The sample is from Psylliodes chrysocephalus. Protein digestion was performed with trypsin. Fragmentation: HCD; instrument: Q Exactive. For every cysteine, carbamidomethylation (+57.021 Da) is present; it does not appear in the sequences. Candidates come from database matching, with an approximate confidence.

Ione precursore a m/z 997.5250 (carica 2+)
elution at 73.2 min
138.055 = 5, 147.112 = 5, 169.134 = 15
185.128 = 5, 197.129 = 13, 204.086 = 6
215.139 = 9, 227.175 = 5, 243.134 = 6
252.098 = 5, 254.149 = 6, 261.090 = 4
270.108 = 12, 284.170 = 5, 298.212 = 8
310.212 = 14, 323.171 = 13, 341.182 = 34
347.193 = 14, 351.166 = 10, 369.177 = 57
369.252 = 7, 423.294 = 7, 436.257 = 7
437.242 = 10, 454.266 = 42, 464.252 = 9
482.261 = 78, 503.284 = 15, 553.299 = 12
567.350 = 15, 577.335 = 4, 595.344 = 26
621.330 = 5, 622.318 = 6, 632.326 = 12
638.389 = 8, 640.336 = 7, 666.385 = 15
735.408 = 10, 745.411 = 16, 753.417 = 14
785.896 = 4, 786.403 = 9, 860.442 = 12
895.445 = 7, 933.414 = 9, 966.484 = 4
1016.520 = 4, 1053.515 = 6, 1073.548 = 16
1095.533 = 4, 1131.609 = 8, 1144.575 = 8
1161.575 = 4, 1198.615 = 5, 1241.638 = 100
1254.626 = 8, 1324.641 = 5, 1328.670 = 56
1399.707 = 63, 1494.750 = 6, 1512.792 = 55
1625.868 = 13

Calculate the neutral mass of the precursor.
Neutral mass: 1993.035 Da; formula: (m/z − 1.00728) × 2.

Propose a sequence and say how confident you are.
N[+0.9840]GPVIIASPAGGVDIEGVAEK, probability 0.98

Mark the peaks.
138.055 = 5 none, 147.112 = 5 y(1), 169.134 = 15 PV-CO internal
185.128 = 5 IA internal, 197.129 = 13 PV internal, 204.086 = 6 none
215.139 = 9 IE-CO internal, 227.175 = 5 II internal, 243.134 = 6 IE internal
252.098 = 5 b(3)-H2O, 254.149 = 6 GPV internal, 261.090 = 4 none
270.108 = 12 b(3), 284.170 = 5 none, 298.212 = 8 IIA internal
310.212 = 14 PVI internal, 323.171 = 13 none, 341.182 = 34 a(4)
347.193 = 14 y(3), 351.166 = 10 b(4)-H2O, 369.177 = 57 b(4)
369.252 = 7 none, 423.294 = 7 PVII internal, 436.257 = 7 none
437.242 = 10 none, 454.266 = 42 a(5), 464.252 = 9 b(5)-H2O
482.261 = 78 b(5), 503.284 = 15 y(5), 553.299 = 12 none
567.350 = 15 a(6), 577.335 = 4 b(6)-H2O, 595.344 = 26 b(6)
621.330 = 5 none, 622.318 = 6 none, 632.326 = 12 y(6)
638.389 = 8 a(7), 640.336 = 7 none, 666.385 = 15 b(7)
735.408 = 10 b(8)-H2O, 745.411 = 16 y(7), 753.417 = 14 b(8)
785.896 = 4 none, 786.403 = 9 none, 860.442 = 12 y(8)
895.445 = 7 none, 933.414 = 9 none, 966.484 = 4 none
1016.520 = 4 y(10), 1053.515 = 6 none, 1073.548 = 16 y(11)
1095.533 = 4 none, 1131.609 = 8 none, 1144.575 = 8 y(12)
1161.575 = 4 none, 1198.615 = 5 none, 1241.638 = 100 y(13)
1254.626 = 8 none, 1324.641 = 5 none, 1328.670 = 56 y(14)
1399.707 = 63 y(15), 1494.750 = 6 none, 1512.792 = 55 y(16)
1625.868 = 13 y(17)

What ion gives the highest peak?
It is y(13) at m/z 1241.638: the last 13 residues (PAGGVDIEGVAEK), charge 1+.